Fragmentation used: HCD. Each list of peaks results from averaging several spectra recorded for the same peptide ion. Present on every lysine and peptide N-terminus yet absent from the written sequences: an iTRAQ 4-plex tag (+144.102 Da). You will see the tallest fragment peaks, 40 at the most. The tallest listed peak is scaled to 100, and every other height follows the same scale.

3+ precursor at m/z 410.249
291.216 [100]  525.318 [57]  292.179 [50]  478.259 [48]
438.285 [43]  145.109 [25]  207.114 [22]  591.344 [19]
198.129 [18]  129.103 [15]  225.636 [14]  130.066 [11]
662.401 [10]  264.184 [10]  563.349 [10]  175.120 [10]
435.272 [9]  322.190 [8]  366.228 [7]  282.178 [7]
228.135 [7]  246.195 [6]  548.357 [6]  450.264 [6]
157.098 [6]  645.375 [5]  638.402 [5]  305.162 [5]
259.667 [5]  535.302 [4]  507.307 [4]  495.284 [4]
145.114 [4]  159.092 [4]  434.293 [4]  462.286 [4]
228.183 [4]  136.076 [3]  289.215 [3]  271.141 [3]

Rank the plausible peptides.
  FWILSFK, 0.99

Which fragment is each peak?
y1 (291.216); y2 (438.285); y3 (525.318); y4 (638.402); b1 (292.179); b2 (478.259); b3 (591.344); y3-H2O (507.307); a1 (264.184); a2 (450.264); a3 (563.349); immonium W (159.092); tag ion (145.109)

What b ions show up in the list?
b1, b2 and b3.

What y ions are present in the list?
y1, y2, y3 and y4.

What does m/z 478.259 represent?
The signal at m/z 478.259 corresponds to b2, namely the first 2 residues (FW), charge 1+.